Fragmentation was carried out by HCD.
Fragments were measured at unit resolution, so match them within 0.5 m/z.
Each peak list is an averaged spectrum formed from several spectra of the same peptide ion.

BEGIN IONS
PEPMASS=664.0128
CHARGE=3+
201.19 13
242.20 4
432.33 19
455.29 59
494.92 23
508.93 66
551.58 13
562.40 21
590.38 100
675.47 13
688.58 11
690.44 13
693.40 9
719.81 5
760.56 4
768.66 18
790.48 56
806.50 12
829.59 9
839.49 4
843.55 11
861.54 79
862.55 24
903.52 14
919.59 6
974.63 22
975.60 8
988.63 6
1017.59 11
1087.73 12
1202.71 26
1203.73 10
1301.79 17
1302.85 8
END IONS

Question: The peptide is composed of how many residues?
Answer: It contains 19 residues.

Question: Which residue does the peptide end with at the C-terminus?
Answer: R, arginine.

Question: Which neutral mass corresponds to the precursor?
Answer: 1989.017 Da, obtained as 3 × (m/z − 1.00728).

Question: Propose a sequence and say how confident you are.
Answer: PLEDPHVDLIATVSAAADR
Certainty: secure, 99%
Next best: none in contention

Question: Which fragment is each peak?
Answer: y6 590.38, y9 861.54, b9++ 508.93, b4 455.29, y8 790.48, y12 1202.71, y9 isotope 862.55, y10 974.63, y4 432.33, y15++ 768.66, y13 or b12 1301.79, b8 903.52, y11 1087.73, b16-H2O++ 806.50, y9-H2O 843.55, y12 isotope 1203.73, y10 isotope 975.60, a9 988.63, y14++ 719.81

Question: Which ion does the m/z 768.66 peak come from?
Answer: The identity of the m/z 768.66 peak is y15++: the last 15 residues (PHVDLIATVSAAADR), charge 2+.

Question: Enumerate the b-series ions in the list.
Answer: b4, b8 and b9.

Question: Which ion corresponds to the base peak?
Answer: The peak at m/z 590.38 belongs to y6, i.e. the last 6 residues (SAAADR), charge 1+.